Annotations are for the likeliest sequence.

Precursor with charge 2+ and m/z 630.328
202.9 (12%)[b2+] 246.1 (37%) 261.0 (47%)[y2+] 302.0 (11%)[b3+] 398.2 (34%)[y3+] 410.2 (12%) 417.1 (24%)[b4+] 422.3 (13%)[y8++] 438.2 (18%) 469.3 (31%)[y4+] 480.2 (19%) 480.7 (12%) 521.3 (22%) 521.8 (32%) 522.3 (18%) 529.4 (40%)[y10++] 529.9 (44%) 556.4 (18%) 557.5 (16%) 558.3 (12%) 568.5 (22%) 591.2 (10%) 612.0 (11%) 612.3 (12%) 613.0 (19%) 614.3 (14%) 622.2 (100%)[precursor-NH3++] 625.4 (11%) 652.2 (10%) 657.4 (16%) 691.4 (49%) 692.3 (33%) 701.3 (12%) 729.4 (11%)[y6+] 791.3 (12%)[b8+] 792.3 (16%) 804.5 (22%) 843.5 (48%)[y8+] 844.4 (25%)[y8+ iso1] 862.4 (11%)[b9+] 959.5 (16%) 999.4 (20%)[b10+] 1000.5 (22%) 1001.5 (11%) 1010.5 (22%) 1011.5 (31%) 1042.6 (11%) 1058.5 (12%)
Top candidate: AMVDGGFLAHNK [near certain]
PTMs: none | Elemental formula: C55H86N16O16S | Theoretical neutral mass: 1258.6128 Da | Share of listed intensity explained: 41% | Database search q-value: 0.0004

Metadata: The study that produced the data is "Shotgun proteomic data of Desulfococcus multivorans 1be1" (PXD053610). Source species: Desulfococcus multivorans DSM 2059. Conditions of this sample: strain: 1be1 (DSM 2059); material: cells; extract: whole-cell lysate, tryptic digest (soluble proteins, shotgun). Digestion was done with trypsin. Spectrometer: Bruker Daltonics amaZon series. Fragment masses are of low resolution, good to about 0.5 m/z.